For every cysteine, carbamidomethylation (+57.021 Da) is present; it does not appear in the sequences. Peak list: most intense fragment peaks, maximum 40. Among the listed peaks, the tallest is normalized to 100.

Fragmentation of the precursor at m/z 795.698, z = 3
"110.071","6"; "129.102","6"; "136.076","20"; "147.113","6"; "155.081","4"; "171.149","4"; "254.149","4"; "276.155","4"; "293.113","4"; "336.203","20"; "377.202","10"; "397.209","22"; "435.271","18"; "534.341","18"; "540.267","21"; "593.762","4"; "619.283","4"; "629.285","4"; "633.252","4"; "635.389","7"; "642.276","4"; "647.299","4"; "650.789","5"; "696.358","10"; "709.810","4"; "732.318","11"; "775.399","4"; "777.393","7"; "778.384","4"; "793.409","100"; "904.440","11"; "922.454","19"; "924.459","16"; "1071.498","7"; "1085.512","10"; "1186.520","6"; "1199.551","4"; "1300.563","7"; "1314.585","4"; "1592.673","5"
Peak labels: y1 +K at 147.113, y2 +E at 276.155, y3 +T at 377.202, y4 +Y at 540.267, y6 +GV at 696.358, y7 +P at 793.409, y7++ at 397.209, y8 +E at 922.454, y9 +Y at 1085.512, y10 +N at 1199.551, y11 +D at 1314.585, b3 +VVH at 336.203, b4 +V at 435.271, b5 +V at 534.341, b6 +T at 635.389, b8 +CE at 924.459, b9 +M[+15.9949] at 1071.498, b10 +D at 1186.520, b10++ at 593.762, b11 +N at 1300.563, b11++ at 650.789, b12++ +Y at 732.318, b13 +E at 1592.673, y1-H2O at 129.102, y7-H2O at 775.399, y8-H2O at 904.440, b11-NH3++ at 642.276, a2 at 171.149, int(PG) at 155.081, int(PGV) at 254.149, int(YE) at 293.113, int(PGVYTE) at 647.299, Imm-H at 110.071, Imm-Y at 136.076
Possible identities:
#1 VVHVVTCEM[+15.9949]DNYEPGVYTEK (prob. 99%)
Modified residues: oxidation on M9; Elemental formula: C103H157N25O36S2; Cleavages seen: 15 of 19; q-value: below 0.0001; Observed mass: 2384.072 Da

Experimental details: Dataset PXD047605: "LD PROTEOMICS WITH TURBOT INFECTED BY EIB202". Material from Scophthalmus maximus was analysed. Recorded for this sample: material: liver lipid droplets; time: 48 hours post-injection; treatment: PBS injection (control). Enzymatic digestion was performed using trypsin. The peptide ions were fragmented by HCD; the mass spectrometer was Q Exactive HF.